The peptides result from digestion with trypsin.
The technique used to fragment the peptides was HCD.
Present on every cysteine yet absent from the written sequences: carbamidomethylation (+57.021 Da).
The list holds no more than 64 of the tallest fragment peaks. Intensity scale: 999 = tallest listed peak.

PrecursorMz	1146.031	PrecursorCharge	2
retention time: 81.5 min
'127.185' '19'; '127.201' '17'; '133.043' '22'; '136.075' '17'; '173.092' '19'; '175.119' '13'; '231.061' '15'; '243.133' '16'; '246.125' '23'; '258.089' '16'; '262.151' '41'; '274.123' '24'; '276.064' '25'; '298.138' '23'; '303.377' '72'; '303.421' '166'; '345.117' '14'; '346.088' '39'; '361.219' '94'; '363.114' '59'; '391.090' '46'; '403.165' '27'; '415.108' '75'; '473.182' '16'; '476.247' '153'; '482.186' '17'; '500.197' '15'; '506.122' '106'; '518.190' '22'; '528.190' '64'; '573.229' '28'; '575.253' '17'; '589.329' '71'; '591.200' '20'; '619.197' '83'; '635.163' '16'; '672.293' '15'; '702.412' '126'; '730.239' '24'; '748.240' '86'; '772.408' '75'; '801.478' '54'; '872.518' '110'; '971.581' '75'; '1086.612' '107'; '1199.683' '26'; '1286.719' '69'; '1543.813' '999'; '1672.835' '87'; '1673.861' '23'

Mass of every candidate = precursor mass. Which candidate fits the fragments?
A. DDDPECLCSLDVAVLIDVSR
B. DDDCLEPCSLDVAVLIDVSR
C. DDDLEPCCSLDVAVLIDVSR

Best fit: B

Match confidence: 99%
Peak identities:
* 1543.813 = y14
* 476.247 = y4
* 702.412 = y6
* 872.518 = y8
* 1086.612 = y10
* 506.122 = b4
* 361.219 = y3
* 1672.835 = y15
* 748.240 = b6
* 619.197 = b5
* 772.408 = y14++
* 971.581 = y9
* 589.329 = y5
* 1286.719 = y12
* 801.478 = y7
* 391.090 = int(DDC)
* 262.151 = y2
* 346.088 = b3
* 573.229 = int(PCSLD)
* 403.165 = int(CLE)
* 1199.683 = y11
* 276.064 = int(DC)
* 730.239 = b6-H2O
* 274.123 = int(CL)
* 246.125 = int(CL-CO)
* 518.190 = int(DCLE)
* 133.043 = Imm-C(cam)
* 258.089 = int(PC)
* 243.133 = int(LE)
* 231.061 = b2
* 175.119 = y1